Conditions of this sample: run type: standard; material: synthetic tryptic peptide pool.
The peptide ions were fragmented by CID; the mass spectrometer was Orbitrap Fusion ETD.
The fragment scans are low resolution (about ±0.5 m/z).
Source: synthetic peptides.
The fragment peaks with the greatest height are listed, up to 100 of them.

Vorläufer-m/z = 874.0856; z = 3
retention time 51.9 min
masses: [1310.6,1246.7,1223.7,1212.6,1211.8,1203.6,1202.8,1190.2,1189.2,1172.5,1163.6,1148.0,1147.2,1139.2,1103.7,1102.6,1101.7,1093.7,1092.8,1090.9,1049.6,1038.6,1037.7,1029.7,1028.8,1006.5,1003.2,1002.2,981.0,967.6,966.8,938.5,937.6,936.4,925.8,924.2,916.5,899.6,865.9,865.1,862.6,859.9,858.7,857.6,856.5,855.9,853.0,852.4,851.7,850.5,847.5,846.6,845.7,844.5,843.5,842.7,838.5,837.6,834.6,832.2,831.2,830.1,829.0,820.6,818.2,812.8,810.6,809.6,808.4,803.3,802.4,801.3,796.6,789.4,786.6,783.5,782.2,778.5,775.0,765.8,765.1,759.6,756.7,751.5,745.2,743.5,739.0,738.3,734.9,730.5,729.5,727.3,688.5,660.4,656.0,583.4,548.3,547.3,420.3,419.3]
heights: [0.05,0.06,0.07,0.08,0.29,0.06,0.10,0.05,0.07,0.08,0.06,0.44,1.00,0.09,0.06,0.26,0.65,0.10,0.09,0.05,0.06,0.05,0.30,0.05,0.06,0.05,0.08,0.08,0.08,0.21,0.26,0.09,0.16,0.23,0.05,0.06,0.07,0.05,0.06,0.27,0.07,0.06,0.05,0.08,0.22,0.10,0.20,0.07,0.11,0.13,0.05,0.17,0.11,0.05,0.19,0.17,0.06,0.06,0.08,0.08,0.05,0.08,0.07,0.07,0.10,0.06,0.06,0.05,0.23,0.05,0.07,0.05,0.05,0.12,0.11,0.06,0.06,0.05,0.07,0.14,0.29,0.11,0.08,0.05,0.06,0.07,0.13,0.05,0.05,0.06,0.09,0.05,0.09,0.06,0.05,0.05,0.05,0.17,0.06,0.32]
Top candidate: VVEPGEQEHSFAFNIM[Oxidation]EIQPFR, probability 99%
Modified residues: oxidation on M16
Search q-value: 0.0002
What each peak is:
1147.2  y19²⁺
1101.7  b19²⁺
419.3  y3
1037.7  b18²⁺
765.1  y12²⁺ or y19³⁺
1211.8  y20²⁺
808.4  y13²⁺
936.4  y7
547.3  y4
937.6  y7 isotope
850.5  b8-H2O
789.4  y6
786.6  b14²⁺
729.5  b13²⁺
981.0  b17²⁺
916.5  b16²⁺
1049.6  y8
660.4  y5
1163.6  y9
420.3  y3 isotope
548.3  y4 isotope